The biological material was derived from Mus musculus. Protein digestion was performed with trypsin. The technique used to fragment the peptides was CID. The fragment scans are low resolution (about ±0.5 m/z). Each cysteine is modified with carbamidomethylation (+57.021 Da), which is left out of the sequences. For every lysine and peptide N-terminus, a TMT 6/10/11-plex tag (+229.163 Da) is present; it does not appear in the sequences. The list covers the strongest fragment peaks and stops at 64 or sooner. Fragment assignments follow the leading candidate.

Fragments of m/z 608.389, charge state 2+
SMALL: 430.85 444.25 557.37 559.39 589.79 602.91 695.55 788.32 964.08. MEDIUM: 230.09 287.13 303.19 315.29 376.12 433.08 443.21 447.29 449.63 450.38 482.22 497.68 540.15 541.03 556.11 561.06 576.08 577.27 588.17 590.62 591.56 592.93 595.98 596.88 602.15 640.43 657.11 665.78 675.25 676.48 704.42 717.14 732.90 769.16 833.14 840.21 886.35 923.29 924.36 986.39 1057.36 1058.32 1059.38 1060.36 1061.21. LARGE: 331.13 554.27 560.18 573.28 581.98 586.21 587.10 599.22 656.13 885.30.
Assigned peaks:
376.12  y1
447.29  y2
560.18  y3
675.25  y4
788.32  y5
885.30  y6
443.21  y6++
331.13  b1
541.03  b3
656.13  b4
769.16  b5
840.21  b6
303.19  a1
599.22  p-H2O++
561.06  y3 M+1
657.11  b4 M+1
886.35  y6 M+1
Leading candidate: TPLDLAK
Match confidence: weak
Competing matches: TPLDIAK (weak)